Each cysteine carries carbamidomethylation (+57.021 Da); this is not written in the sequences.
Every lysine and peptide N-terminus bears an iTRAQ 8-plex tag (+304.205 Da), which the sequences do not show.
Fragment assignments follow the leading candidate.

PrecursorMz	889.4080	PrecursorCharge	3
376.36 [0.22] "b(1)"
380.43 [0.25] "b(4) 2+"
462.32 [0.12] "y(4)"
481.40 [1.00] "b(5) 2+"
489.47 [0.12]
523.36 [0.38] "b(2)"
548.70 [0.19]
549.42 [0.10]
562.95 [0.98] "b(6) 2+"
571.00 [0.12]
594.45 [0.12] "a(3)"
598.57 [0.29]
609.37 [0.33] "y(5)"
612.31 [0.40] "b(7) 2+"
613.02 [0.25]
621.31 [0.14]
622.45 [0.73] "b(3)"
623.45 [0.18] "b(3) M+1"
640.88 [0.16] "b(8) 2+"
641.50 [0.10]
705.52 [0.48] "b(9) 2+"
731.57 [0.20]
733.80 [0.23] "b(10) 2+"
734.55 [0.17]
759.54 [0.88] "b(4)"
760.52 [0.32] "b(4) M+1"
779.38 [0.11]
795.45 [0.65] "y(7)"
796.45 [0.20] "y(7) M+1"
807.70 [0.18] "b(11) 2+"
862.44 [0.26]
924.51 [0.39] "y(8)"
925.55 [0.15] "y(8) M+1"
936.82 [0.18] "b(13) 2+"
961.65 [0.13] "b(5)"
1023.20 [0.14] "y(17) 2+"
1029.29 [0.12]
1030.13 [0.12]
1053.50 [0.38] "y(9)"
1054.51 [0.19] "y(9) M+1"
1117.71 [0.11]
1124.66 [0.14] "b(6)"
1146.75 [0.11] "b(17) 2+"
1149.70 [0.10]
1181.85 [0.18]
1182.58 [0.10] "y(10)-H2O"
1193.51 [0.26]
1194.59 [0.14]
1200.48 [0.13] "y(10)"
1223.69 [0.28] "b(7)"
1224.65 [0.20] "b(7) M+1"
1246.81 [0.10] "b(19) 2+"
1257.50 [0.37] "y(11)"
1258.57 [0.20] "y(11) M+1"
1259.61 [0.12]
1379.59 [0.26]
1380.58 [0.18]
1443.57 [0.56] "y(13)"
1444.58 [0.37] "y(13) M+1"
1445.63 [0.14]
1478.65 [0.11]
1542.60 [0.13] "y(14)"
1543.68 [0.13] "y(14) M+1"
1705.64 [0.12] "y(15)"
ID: AFVHW(ox)YVGEGM(ox)EEGEFSEAR
ID confidence: good
Modified residues: oxidation on W5 and oxidation on M11
Theoretical neutral mass: 2665.2062 Da
Explained intensity: 76%
Residues the ladder does not order: G14-E15, E18-A19

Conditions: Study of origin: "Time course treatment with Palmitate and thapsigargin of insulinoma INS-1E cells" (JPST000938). The origin of the sample is Rattus rattus. Sample conditions: material: INS-1E insulinoma cells; strain: INS-1E. Proteins were cut into peptides with trypsin. Acquired on LTQ Orbitrap Velos with CID. Fragment tolerance: 0.5 m/z.